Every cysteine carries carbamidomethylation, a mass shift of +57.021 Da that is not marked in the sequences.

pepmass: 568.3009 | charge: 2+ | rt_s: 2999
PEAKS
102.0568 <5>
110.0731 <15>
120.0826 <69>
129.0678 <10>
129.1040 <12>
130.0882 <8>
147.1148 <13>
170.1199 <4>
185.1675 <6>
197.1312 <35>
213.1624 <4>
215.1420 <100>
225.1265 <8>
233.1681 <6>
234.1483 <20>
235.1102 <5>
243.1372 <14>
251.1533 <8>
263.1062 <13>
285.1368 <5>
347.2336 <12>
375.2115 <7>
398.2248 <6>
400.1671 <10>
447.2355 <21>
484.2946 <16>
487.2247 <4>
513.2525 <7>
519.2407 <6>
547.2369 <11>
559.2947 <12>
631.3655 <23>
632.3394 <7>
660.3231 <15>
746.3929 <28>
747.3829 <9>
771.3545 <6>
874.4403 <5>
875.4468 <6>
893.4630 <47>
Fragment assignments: [(147.1148, "y1"), (234.1483, "y2"), (347.2336, "y3"), (484.2946, "y4"), (631.3655, "y5"), (746.3929, "y6"), (893.4630, "y7"), (447.2355, "y7^2+"), (243.1372, "b2"), (129.1040, "y1-H2O"), (130.0882, "y1-NH3"), (875.4468, "y7-H2O"), (225.1265, "b2-H2O"), (487.2247, "b4-H2O"), (771.3545, "b6-H2O"), (102.0568, "a1"), (215.1420, "a2"), (559.2947, "parent-H2O^2+"), (235.1102, "internal FD-CO"), (251.1533, "internal HL"), (263.1062, "internal FD"), (285.1368, "internal FH"), (398.2248, "internal FHL"), (400.1671, "internal DFH"), (513.2525, "internal DFHL"), (547.2369, "internal FDFH"), (110.0731, "immonium H"), (120.0826, "immonium F")]
Sequences that fit:
- EIFDFHLSK - 0.99
Mods: none
Elemental formula: C54H78N12O15
Error: +14.3 ppm
Intensity explained: 82%
Backbone bonds with an ion: 7 of 8
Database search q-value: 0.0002
Measured neutral mass: 1134.587 Da
Residues the ladder does not order: E1-I2

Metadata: Conditions of this sample: material: bacterial cells; medium: meat simulation medium; time: exponential growth phase. Cleavage enzyme: trypsin. The spectra come from Q Exactive HF-X, and fragmentation was by HCD.